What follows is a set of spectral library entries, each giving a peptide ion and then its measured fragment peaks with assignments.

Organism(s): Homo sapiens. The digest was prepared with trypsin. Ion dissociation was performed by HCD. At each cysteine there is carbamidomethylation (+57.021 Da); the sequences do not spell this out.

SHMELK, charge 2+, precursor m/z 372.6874
110.071 15 = imm H
129.054 3
129.102 46 = y(1)-H2O
130.086 33 = y(1)-NH3
147.113 42 = y(1)
152.082 7
166.061 8
167.093 9
179.092 8
180.077 3
195.088 9
197.103 19 = a(2)
207.087 6 = b(2)-H2O
208.071 21
225.098 100 = b(2)
233.095 4 = internal-ME-CO
242.186 8 = y(2)-H2O
254.115 2
256.003 8
260.197 55 = y(2)
261.090 22 = internal-ME
268.976 4
269.106 7 = internal-HM
269.978 7
270.975 5
274.014 4
284.009 42
285.009 42
286.009 72
287.007 52
300.062 4
301.060 3
303.020 3
304.021 4
305.019 3
313.024 5
329.173 48 = y(5)^2
338.127 6 = b(3)-H2O
340.038 2
346.165 5
355.070 16
355.168 2
356.070 86
356.138 36 = b(3)
357.067 73
363.683 3 = prec-H2O^2
380.138 8 = internal-HME-H2O
389.238 7 = y(3)
398.149 11 = internal-HME
426.143 11
457.183 6 = a(4)
467.167 5 = b(4)-H2O
483.236 2
485.181 52 = b(4)
487.180 3
511.234 6 = internal-HMEL
520.280 54 = y(4)
529.243 3
570.268 3 = a(5)
580.250 2 = b(5)-H2O
583.330 3
598.265 8 = b(5)
616.275 3
657.339 4 = y(5)
Assignment confidence: 99%

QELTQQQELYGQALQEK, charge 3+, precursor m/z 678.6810
136.076 64 = imm Y
138.056 77
147.113 10 = y(1)
155.082 10
202.054 38
219.081 70
219.115 9
229.119 9
240.099 14 = b(2)-H2O
255.021 9
257.125 9 = internal-GQA
258.109 13 = b(2)
274.015 9
281.980 14
284.010 40
287.010 10
297.030 14
313.026 36
318.149 13
364.687 9
371.194 14 = b(3)
387.188 14 = y(3)-NH3
388.254 9
404.151 8
404.215 11 = y(3)
405.729 13
420.198 13
454.238 8 = b(4)-H2O
454.975 9
468.745 9 = y(8)^2
472.242 9 = b(4)
489.930 15
493.237 12
496.993 12
503.286 15
505.279 9
507.982 26
509.994 33
517.302 11 = y(4)
546.939 9
571.807 93
582.291 31 = b(5)-H2O
588.340 33 = y(5)
600.298 12 = b(5)
642.305 9
645.841 9
646.334 12
688.923 11
716.393 11 = y(6)
729.362 12
773.420 99 = y(7)
779.579 8
903.479 14
908.474 51
936.480 100 = y(8)
968.449 13
985.458 40 = b(8)
1037.522 36
1049.567 46 = y(9)
1098.550 12 = b(9)
1136.588 72
1137.570 51
1178.620 15 = y(10)
2022.674 13
Assignment confidence: 99%